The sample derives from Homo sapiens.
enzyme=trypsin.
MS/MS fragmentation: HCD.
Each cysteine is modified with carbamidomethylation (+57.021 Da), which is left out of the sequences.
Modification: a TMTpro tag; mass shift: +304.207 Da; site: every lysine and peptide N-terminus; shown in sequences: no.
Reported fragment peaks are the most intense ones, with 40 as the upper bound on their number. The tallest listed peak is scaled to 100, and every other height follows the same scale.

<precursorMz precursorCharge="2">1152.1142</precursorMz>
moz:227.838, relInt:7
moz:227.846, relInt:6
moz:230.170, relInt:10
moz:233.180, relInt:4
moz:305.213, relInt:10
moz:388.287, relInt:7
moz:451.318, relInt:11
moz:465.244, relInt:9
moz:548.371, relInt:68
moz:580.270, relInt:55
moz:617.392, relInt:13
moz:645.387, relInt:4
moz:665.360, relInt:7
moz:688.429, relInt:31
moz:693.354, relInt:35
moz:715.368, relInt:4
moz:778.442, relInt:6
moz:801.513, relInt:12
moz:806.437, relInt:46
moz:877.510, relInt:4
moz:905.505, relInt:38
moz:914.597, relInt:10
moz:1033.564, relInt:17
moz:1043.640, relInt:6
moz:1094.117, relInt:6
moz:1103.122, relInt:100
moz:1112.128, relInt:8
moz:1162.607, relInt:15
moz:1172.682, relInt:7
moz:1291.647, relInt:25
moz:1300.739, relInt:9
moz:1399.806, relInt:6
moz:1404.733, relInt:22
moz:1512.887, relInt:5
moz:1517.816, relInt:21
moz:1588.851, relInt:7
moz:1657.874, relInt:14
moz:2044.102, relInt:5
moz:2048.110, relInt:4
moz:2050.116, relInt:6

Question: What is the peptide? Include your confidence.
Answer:
* CDILVQEELLAS[Phospho]PK 0.99

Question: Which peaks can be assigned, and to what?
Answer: 1103.122 [prec-H3PO4++] | 548.371 [y2] | 580.270 [b2] | 806.437 [b4] | 905.505 [b5] | 693.354 [b3] | 688.429 [y4-H3PO4] | 1291.647 [b8] | 1404.733 [b9] | 1517.816 [b10] | 1033.564 [b6] | 1162.607 [b7] | 1657.874 [b12-H3PO4] | 617.392 [y3-H3PO4] | 801.513 [y5-H3PO4] | 451.318 [y1] | 305.213 [whole tag] | 914.597 [y6-H3PO4] | 1300.739 [y9-H3PO4] | 465.244 [b1] | 665.360 [a3] | 1588.851 [b11] | 1172.682 [y8-H3PO4] | 1043.640 [y7-H3PO4] | 1399.806 [y10-H3PO4] | 778.442 [a4] | 1512.887 [y11-H3PO4] | 715.368 [y3] | 877.510 [a5]